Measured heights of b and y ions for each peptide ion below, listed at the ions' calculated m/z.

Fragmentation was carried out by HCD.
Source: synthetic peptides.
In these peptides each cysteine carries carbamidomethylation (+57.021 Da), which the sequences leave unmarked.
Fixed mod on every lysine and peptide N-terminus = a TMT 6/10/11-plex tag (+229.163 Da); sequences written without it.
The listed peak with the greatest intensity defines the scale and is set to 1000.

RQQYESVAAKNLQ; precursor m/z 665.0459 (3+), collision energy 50
147.076,760 y1
193.639,173 b1²⁺
257.669,293 b2²⁺
260.160,107 y2
321.698,360 b3²⁺
386.271,813 b1
403.230,267 b4²⁺
467.751,1000 b5²⁺
511.267,827 b6²⁺
514.330,787 b2
560.801,240 b7²⁺
596.320,173 b8²⁺
642.388,160 b3
731.461,67 y4
802.498,80 y5
805.452,93 b4
934.494,293 b5
1021.526,160 b6
1120.595,80 b7
1191.632,80 b8

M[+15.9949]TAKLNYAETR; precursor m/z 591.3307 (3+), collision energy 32
175.119,160 y1
276.167,1000 y2
377.206,30 b1
453.778,20 b4²⁺
476.246,10 y4
510.320,30 b5²⁺
567.341,60 b6²⁺
612.351,20 y8²⁺
639.310,20 y5
647.869,320 y9²⁺
648.873,110 b7²⁺
684.391,60 b8²⁺
698.393,100 y10²⁺
748.913,360 b9²⁺
753.353,20 y6
799.437,50 b10²⁺
866.437,20 y7

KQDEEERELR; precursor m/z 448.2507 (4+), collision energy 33
175.119,330 y1
287.177,190 y4²⁺
288.203,340 y2
294.218,40 b1²⁺
351.698,1000 y5²⁺
358.247,50 b2²⁺
415.760,510 b3²⁺
416.220,130 y6²⁺
417.246,150 y3
458.586,150 b7³⁺
480.282,330 b4²⁺
480.741,400 y7²⁺
501.600,290 b8³⁺
539.295,190 b9³⁺
544.803,690 b5²⁺
609.324,140 b6²⁺

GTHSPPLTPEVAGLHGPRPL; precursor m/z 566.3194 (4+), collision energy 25
229.155,10 y2
263.153,80 b3²⁺
306.669,210 b4²⁺
338.698,80 y6²⁺
355.195,70 b5²⁺
388.239,10 b2
414.903,30 y12³⁺
423.751,20 y8²⁺
459.269,20 y9²⁺
460.264,50 b7²⁺
482.309,30 y4
508.804,20 y10²⁺
510.787,30 b8²⁺
518.631,50 y15³⁺
525.298,100 b3
539.330,100 y5
550.982,1000 y16³⁺
559.314,20 b9²⁺
575.316,30 b15³⁺
579.993,40 y17³⁺
594.323,60 b16³⁺
612.330,420 b4
621.851,140 y12²⁺
623.835,50 b10²⁺
672.375,80 y13²⁺
673.369,50 b11²⁺
676.389,60 y6
708.888,10 b12²⁺
709.383,10 b5
728.917,40 y14²⁺
737.399,60 b13²⁺
777.444,220 y15²⁺
793.941,10 b14²⁺
825.970,180 y16²⁺
846.494,20 y8
917.532,10 y9
1242.695,20 y12

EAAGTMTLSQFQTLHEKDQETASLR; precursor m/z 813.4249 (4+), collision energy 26
175.119,273 y1
514.941,91 y11³⁺
547.320,91 y5
558.308,136 b4
638.857,182 y9²⁺
659.356,273 b5
678.027,227 y15³⁺
703.378,273 y10²⁺
720.713,227 y16³⁺
749.724,318 y17³⁺
771.907,727 y11²⁺
787.418,227 y18³⁺
790.397,409 b6
804.421,864 y7
816.426,500 b18³⁺
821.101,136 y19³⁺
828.449,227 y12²⁺
878.973,545 y13²⁺
891.444,909 b7
923.472,182 b15²⁺
943.003,773 y14²⁺
1004.528,227 b8
1016.537,909 y15²⁺
1080.566,500 y16²⁺
1091.560,136 b9
1124.082,1000 y17²⁺
1180.624,227 y18²⁺
1219.619,136 b10
1231.148,136 y19²⁺

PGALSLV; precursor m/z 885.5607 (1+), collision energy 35
231.170,20 y2
384.244,190 b2
455.282,890 b3
568.366,960 b4
655.398,1000 b5
768.482,670 b6